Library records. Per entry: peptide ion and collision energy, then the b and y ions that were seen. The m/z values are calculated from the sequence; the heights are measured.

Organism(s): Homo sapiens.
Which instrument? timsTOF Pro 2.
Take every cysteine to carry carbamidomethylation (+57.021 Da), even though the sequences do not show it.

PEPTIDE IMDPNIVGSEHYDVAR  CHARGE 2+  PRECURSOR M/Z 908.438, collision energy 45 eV
246.16 39 y2+
345.22 59 y3+
360.16 47 b3+
457.21 24 b4+
460.25 27 y4+
571.25 82 b5+
623.31 53 y5+
684.34 50 b6+
760.37 20 y6+
783.41 35 b7+
840.43 29 b8+
889.42 42 y7+
927.46 26 b9+
976.45 38 y8+
1033.47 100 y9+
1056.50 24 b10+
1132.54 65 y10+
1193.56 13 b11+
1245.62 3 y11+
1356.63 21 b12+
1359.67 19 y12+
1456.72 16 y13+
1471.65 24 b13+
1570.72 16 b14+
1571.74 17 y14+
1641.76 3 b15+

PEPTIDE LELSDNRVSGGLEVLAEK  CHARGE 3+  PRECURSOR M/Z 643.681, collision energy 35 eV
347.19 51 y3+
460.28 25 y4+
507.76 69 b9++
564.79 49 b11++
686.38 17 y13++
688.39 35 y6+
743.90 30 y14++
787.41 53 y15++
828.42 54 b7+
843.95 100 y16++
908.48 68 y17++
915.51 13 y9+
1002.55 37 y10+
1128.56 35 b11+
1241.65 28 b12+

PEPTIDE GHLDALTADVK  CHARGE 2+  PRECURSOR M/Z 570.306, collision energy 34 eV
195.09 46 b2+
246.18 29 y2+
308.17 54 b3+
361.21 100 y3+
423.20 62 b4+
432.25 62 y4+
494.24 100 b5+
533.29 77 y5+
607.32 65 b6+
646.38 28 y6+
708.37 61 b7+
717.41 50 y7+
779.40 59 b8+
832.44 47 y8+
894.43 59 b9+
945.53 72 y9+

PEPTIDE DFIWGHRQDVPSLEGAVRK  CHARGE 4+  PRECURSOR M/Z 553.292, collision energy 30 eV
263.10 36 b2+
402.28 69 y3+
473.32 91 y4+
478.78 79 y9++
530.34 57 y5+
562.27 54 b4+
578.27 86 b9++
619.29 59 b5+
627.80 72 b10++
659.38 100 y6+
719.85 44 b12++
772.47 51 y7+
796.44 51 y14++
824.95 59 y15++
859.50 36 y8+
954.47 33 b17++
956.55 61 y9+
1254.60 41 b10+

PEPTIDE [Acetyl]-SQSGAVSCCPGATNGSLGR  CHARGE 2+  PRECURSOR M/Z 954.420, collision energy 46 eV
402.16 100 b4+
432.26 6 y4+
473.20 77 b5+
489.28 53 y5+
572.27 97 b6+
603.32 82 y6+
659.30 60 b7+
704.37 12 y7+
775.41 31 y8+
832.43 24 y9+
929.48 59 y10+
1089.51 33 y11+
1249.54 61 y12+
1336.57 32 y13+
1435.64 49 y14+
1650.73 37 y17+